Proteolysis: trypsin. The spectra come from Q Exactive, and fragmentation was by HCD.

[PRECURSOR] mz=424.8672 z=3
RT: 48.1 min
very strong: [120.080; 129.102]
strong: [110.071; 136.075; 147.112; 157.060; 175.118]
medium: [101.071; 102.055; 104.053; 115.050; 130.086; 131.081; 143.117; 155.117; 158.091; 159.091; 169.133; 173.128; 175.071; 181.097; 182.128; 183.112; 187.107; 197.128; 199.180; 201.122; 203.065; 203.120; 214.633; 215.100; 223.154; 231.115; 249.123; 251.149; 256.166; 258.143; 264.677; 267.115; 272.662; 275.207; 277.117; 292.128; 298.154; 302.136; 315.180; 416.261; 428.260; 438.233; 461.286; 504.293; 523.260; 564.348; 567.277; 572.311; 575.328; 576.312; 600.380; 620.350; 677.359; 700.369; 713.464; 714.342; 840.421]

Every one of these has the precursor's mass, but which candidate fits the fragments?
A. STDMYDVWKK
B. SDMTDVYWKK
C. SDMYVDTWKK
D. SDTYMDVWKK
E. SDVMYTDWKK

E fits best. The matched b and y ions number 3 for A, 4 for B, 5 for C, 4 for D and 8 for E.

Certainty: 99%
Ions assigned: 104.053: Imm-M; 129.102: y1-H2O; 130.086: y1-NH3; 136.075: Imm-Y; 147.112: y1; 159.091: Imm-W; 175.071: a2; 203.065: b2; 275.207: y2; 302.136: b3; 461.286: y3; 576.312: y4; 677.359: y5; 840.421: y6